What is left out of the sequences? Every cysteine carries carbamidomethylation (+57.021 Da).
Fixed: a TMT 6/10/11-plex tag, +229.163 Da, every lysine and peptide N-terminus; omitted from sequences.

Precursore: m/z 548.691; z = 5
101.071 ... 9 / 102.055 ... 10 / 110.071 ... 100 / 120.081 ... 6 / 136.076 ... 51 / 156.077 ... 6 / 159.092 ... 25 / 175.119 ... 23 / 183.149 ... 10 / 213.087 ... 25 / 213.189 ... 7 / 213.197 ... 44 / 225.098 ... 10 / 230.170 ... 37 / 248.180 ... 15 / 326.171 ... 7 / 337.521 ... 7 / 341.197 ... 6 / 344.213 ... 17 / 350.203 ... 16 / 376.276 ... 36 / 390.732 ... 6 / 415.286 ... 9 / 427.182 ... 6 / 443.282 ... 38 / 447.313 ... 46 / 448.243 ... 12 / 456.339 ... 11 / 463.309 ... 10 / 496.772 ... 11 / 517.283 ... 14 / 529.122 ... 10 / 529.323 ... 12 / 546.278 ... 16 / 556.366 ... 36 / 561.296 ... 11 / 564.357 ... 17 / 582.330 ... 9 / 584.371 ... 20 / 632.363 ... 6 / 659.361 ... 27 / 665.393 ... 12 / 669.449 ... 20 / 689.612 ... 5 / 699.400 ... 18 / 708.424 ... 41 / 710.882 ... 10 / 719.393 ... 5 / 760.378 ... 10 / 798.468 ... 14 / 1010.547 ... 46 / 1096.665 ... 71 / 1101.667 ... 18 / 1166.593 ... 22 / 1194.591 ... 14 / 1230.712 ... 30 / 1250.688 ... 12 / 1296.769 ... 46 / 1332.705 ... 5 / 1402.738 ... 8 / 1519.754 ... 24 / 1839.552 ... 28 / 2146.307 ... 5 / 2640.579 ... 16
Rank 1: NVIIWGNHSSTQYPDVN(deam)HAK
Confidence: 0.99
Calculated mass: 2738.4182 Da
Explained intensity: 50%
Bond coverage: 12 of 19
Protein match: Malate dehydrogenase, cytoplasmic (MDH1, P40925)
Protein positions: 180-199
Order taken from the database: W5-H8, S10-Y13, P14-D15
Explained peaks: 376.276 y1+ +K, 447.313 y2+ +A, 584.371 y3+ +H, 699.400 y4+ +N(deam), 350.203 y4++, 798.468 y5+ +V, 1010.547 y7+ +PD, 337.521 y7+++, 344.213 b1+ +N, 443.282 b2+ +V, 556.366 b3+ +I, 669.449 b4+ +I, 582.330 b8++, 1250.688 b9+ +S, 448.243 y6-H2O++, 496.772 y7-H2O++, 710.882 b11-H2O++, 415.286 a2+, 213.087 internal-PD, 225.098 internal-HS, 427.182 internal-PDVN(deam), 101.071 Imm-Q, 110.071 Imm-H, 136.076 Imm-Y, 159.092 Imm-W, 230.170 intact tag

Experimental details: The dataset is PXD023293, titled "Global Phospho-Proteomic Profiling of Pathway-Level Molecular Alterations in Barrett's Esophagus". The analysed material came from Homo sapiens. The sample: material: esophageal biopsy; multiplexed: Barrett's esophagus, paired adjacent normal and non-Barrett's control biopsies. Cleaved with trypsin. The data come from Q Exactive HF-X. Fragment peaks have been charge-reduced to 1+ wherever their charge could be determined.